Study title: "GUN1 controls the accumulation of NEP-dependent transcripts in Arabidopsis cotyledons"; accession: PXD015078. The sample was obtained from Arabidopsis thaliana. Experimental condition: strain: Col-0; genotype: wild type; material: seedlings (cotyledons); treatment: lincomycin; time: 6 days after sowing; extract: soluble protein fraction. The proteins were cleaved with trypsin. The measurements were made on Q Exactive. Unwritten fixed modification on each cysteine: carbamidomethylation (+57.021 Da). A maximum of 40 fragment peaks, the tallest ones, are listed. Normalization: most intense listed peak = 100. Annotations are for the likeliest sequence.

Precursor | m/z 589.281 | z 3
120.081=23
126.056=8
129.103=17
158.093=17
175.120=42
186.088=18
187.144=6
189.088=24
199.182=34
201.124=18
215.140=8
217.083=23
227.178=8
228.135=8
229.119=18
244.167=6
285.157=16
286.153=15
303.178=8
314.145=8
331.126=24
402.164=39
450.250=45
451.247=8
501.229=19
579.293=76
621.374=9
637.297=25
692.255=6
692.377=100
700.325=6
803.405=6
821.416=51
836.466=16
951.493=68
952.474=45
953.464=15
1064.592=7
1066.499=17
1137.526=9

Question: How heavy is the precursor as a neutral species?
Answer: Neutral mass: 1764.821 Da; formula: (m/z − 1.00728) × 3.

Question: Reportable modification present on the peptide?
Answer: No, none to report.

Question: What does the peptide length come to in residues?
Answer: Number of residues: 15.

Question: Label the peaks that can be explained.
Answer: 175.120 -> y1 +R | 303.178 -> y2 +Q | 450.250 -> y3 +F | 579.293 -> y4 +E | 692.377 -> y5 +L | 821.416 -> y6 +E | 952.474 -> y7 +M | 1066.499 -> y8 +N | 1137.526 -> y9 +A | 217.083 -> b2 +SE | 331.126 -> b3 +N | 402.164 -> b4 +A | 501.229 -> b5 +V | 700.325 -> b7 +QA | 158.093 -> y1-NH3 | 286.153 -> y2-NH3 | 803.405 -> y6-H2O | 189.088 -> a2 | 186.088 -> NA internal | 228.135 -> VQ internal | 285.157 -> NAV internal | 314.145 -> QAN internal | 120.081 -> immonium F

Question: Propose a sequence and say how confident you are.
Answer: SENAVQANMELEFQR
Chance of being right: 99%